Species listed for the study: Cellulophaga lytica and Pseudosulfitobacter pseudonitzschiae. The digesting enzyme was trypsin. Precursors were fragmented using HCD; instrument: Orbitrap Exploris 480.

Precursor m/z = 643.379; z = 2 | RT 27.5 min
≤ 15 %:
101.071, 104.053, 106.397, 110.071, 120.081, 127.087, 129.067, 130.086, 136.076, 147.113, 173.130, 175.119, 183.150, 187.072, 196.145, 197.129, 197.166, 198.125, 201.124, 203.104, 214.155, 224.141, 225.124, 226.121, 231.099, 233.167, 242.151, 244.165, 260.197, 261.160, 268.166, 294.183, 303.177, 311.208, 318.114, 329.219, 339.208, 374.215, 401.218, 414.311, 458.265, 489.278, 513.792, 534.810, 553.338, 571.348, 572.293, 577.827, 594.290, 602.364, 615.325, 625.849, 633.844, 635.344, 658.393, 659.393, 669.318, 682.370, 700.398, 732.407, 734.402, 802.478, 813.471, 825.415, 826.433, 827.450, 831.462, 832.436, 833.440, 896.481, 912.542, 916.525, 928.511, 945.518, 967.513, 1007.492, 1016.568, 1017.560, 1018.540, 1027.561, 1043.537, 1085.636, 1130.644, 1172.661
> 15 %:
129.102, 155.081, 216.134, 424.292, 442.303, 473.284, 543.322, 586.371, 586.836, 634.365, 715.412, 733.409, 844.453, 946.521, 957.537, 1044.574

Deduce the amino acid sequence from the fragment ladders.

A precursor at m/z 643.379 with charge 2+ means a neutral mass of 1284.743 Da.

y ions: C-terminus first, starting mass water plus a proton (19.018):
y1 175.119: +156.101 = R
y(n) 303.177: +128.058 = maybe Q, or A + G; order not shown
y(n) 374.215: +71.038 = A
y(n) 473.284: +99.069 = V
y(n) 586.371: +113.087 = L/I
y(n) 715.412: +129.041 = E
y(n) 844.453: +129.041 = E
y(n) 957.537: +113.084 = L/I
y(n) 1085.636: +128.099 = K
y(n) 1172.661: +87.025 = S
What is left from the last y ion to MH+: 113.09 = L/I

Here is the b series, read from the N-terminus and starting from a proton (1.007):
b2 201.124: +200.117 = maybe L/I + S, or T + V; order not shown
b3 329.219: +128.095 = K
b4 442.303: +113.084 = L/I
b5 571.348: +129.045 = E
b7 813.471: +242.123 = maybe E + L/I, or K + N; order not shown
b8 912.542: +99.071 = V

Result: LSKLEELVA[128.058 Da]R, incomplete where a mass is shown. I and L are not distinguished.

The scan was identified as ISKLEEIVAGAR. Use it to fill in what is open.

- GA: calculated 128.059, observed 128.058
Its calculated mass is 1284.740 Da, and the precursor gives 1284.743.

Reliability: almost certain
Identified fragments: 844.453 [y8], 957.537 [y9], 543.322 [y10 2+], 715.412 [y7], 586.836 [y11 2+], 216.134 [int(SK)], 586.371 [y6], 473.284 [y5], 442.303 [b4], 424.292 [b4-H2O], 329.219 [b3], 374.215 [y4], 1085.636 [y10], 175.119 [y1], 311.208 [b3-H2O], 1172.661 [y11], 303.177 [y3], 577.827 [y11-H2O 2+], 571.348 [b5], 201.124 [b2], 173.130 [a2], 534.810 [y10-NH3 2+], 101.071 [int(AG-CO)], 813.471 [b7], 198.125 [int(SK-H2O)], 553.338 [b5-H2O], 458.265 [int(SKLE)], 414.311 [a4], 912.542 [b8], 129.067 [int(AG)]